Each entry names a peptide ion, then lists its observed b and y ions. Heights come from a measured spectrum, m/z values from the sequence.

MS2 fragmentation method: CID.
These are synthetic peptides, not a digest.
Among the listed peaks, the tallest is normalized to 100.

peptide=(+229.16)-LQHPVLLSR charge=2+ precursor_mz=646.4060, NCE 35
244.66 3 y4^2
262.15 2 y2
342.72 5 y6^2
343.25 41 b1
353.22 4 b4^2
375.24 6 y3
402.75 36 b5^2
411.25 3 y7^2
459.29 67 b6^2
471.31 63 b2
475.28 3 y8^2
488.32 11 y4
515.83 17 b7^2
559.35 13 b8^2
587.39 8 y5
608.37 92 b3
684.44 100 y6
705.42 3 b4
804.49 25 b5
821.50 70 y7
917.58 16 b6
949.56 57 y8
1030.66 10 b7
1117.69 13 b8

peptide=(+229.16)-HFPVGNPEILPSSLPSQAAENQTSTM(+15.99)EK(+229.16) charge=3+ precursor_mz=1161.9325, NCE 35
355.71 1 b4^2
367.23 5 b1
376.28 8 y1
377.20 1 y4^2
384.22 1 b5^2
441.25 6 b6^2
489.77 4 b7^2
505.32 6 y2
514.30 13 b2
554.29 33 b8^2
592.29 1 y8^2
610.83 31 b9^2
611.35 20 b3
652.35 5 y3
656.82 1 y9^2
667.38 21 b10^2
692.33 1 y10^2
710.42 10 b4
715.90 2 b11^2
727.85 1 y11^2
753.40 7 y4
759.42 4 b12^2
767.44 4 b5
791.88 3 y12^2
802.94 6 b13^2
835.40 1 y13^2
840.43 18 y5
859.48 6 b14^2
881.48 38 b6
883.93 36 y14^2
908.00 2 b15^2
940.47 10 y15^2
941.48 27 y6
951.52 4 b16^2
978.54 1 b7
983.98 2 y16^2
1015.55 10 b17^2
1027.50 2 y17^2
1051.07 31 b18^2
1069.54 10 y7
1076.03 100 y18^2
1086.59 16 b19^2
1107.58 12 b8
1132.57 29 y19^2
1151.11 4 b20^2
1183.58 19 y8
1208.13 13 b21^2
1220.66 36 b9
1272.16 25 b22^2
1302.16 17 y22^2
1312.63 18 y9
1322.68 14 b23^2
1333.75 95 b10
1366.20 6 b24^2
1383.66 21 y10
1387.69 3 y24^2
1416.72 4 b25^2
1437.22 3 y25^2
1454.70 18 y11
1485.75 6 y26^2
1490.24 9 b26^2
1517.83 5 b12
1554.76 8 b27^2
1559.28 2 y27^2
1582.76 3 y12
1604.86 4 b13
1669.79 3 y13
1717.95 31 b14
1766.84 47 y14
1879.93 3 y15
1902.03 1 b16
1966.96 2 y16

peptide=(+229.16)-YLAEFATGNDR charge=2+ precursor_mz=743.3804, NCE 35
290.15 2 y2
393.23 71 b1
404.19 2 y3
461.21 12 y4
506.32 55 b2
562.26 19 y5
577.35 48 b3
633.30 27 y6
706.40 100 b4
780.36 82 y7
853.47 45 b5
909.41 39 y8
924.50 57 b6
980.44 75 y9
1025.55 34 b7
1082.57 6 b8
1093.53 75 y10
1196.61 10 b9
1311.64 76 b10

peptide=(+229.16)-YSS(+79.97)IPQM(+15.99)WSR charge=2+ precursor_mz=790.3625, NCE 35
262.15 3 y2
393.23 9 b1
448.23 11 y3
480.27 9 b2
550.73 15 y8^2
594.25 2 y9^2
595.27 7 y4
647.26 4 b3
723.32 28 y5
760.35 35 b4
820.38 100 y6
857.40 20 b5
933.46 56 y7
985.46 7 b6
1100.46 5 y8
1132.49 4 b7
1187.49 4 y9
1318.57 2 b8
1405.61 15 b9

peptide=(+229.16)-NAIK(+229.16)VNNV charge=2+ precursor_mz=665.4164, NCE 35
344.21 11 b1
415.25 12 b2
443.30 21 b4^2
492.83 28 b5^2
493.81 1 y7^2
528.33 15 b3
549.86 36 b6^2
606.88 100 b7^2
802.50 18 y5
885.59 4 b4
915.58 10 y6
984.66 4 b5
986.62 11 y7
1098.70 2 b6

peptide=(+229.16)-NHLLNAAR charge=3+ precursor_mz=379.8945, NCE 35
175.12 6 y1
241.14 26 b2^2
246.16 4 y2
272.66 3 y5^2
297.68 88 b3^2
317.19 11 y3
329.21 14 y6^2
344.21 7 b1
354.22 29 b4^2
397.74 3 y7^2
411.25 12 b5^2
431.24 94 y4
446.76 7 b6^2
481.27 100 b2
482.28 31 b7^2
544.32 92 y5
594.36 10 b3
657.40 6 y6

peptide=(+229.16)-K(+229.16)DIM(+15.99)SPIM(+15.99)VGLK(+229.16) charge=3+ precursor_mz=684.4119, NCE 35
351.73 38 b2^2
376.28 38 y1
408.27 12 b3^2
481.79 12 b4^2
489.36 25 y2
525.31 12 b5^2
545.33 12 y8^2
546.38 100 y3
630.38 62 b7^2
645.45 50 y4
703.89 25 b8^2
753.43 38 b9^2
781.94 25 b10^2
792.49 25 y5
838.48 12 b11^2
1002.62 12 y7

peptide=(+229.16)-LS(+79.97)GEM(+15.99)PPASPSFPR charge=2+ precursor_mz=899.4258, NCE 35
272.17 2 y2
343.25 6 b1
419.24 2 y3
506.27 3 y4
510.25 6 b2
551.77 2 y10^2
567.27 2 b3
603.32 34 y5
616.29 3 y11^2
644.80 2 y12^2
690.36 25 y6
696.32 24 b4
728.30 5 y13^2
761.39 4 y7
843.35 62 b5
858.45 45 y8
940.40 2 b6
955.50 100 y9
1102.54 23 y10
1108.49 11 b8
1195.53 5 b9
1231.58 2 y11
1288.60 33 y12
1292.58 2 b10
1379.61 1 b11
1455.60 4 y13
1526.68 4 b12
1623.73 4 b13

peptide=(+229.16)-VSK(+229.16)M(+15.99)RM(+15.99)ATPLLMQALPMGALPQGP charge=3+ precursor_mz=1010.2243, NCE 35
398.20 11 y4
511.29 2 y5
698.40 3 b8^2
803.46 2 b10^2
860.01 3 b11^2
867.44 14 y9
925.53 3 b12^2
980.52 3 y10
989.56 14 b13^2
1025.07 5 b14^2
1081.62 40 b15^2
1195.66 2 b17^2
1223.70 2 b6
1259.69 14 b19^2
1316.23 100 b20^2
1457.30 2 b23^2

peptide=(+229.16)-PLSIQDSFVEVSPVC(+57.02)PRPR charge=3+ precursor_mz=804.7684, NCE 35
263.17 2 y4^2
272.17 3 y2
343.18 5 y5^2
440.31 8 b2
441.24 11 y7^2
484.76 9 y8^2
525.33 8 y4
527.34 13 b3
534.29 15 y9^2
640.42 17 b4
648.35 11 y11^2
685.36 11 y5
721.88 6 y12^2
765.40 100 y13^2
768.48 41 b5
784.42 43 y6
822.91 3 y14^2
881.48 22 y7
883.51 46 b6
886.94 6 y15^2
943.48 11 y16^2
968.51 18 y8
970.54 22 b7
987.00 21 y17^2
1043.54 6 y18^2
1067.58 15 y9
1071.07 7 b17^2
1117.61 21 b8
1119.59 29 b18^2
1196.62 5 y10
1216.68 6 b9
1345.72 12 b10
1444.79 4 b11
1529.79 2 y13
1531.82 4 b12

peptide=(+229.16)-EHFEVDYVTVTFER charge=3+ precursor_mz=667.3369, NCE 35
248.64 6 b2^2
276.64 1 y4^2
304.16 2 y2
322.17 3 b3^2
359.21 7 b1
376.70 24 y6^2
386.70 25 b4^2
426.23 2 y7^2
436.23 24 b5^2
451.23 10 y3
493.74 70 b6^2
496.27 15 b2
507.77 20 y8^2
552.28 30 y4
565.28 5 y9^2
575.27 100 b7^2
614.81 9 y10^2
624.81 35 b8^2
643.34 14 b3
651.35 37 y5
675.33 7 b9^2
679.34 2 y11^2
752.39 69 y6
772.38 11 b4
775.39 14 b11^2
821.40 11 y13^2
848.92 3 b12^2
851.46 25 y7
871.45 7 b5
913.45 21 b13^2
986.48 6 b6
1014.53 8 y8
1129.55 9 y9
1149.54 4 b7
1228.62 3 y10
1248.61 2 b8

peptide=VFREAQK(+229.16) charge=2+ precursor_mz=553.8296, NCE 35
247.14 3 b2
266.65 2 b4^2
302.17 1 b5^2
366.20 3 b6^2
376.28 40 y1
403.25 13 b3
430.76 13 y5^2
504.33 39 y2
532.29 100 b4
575.37 33 y3
603.32 7 b5
704.41 37 y4
731.38 11 b6
860.52 2 y5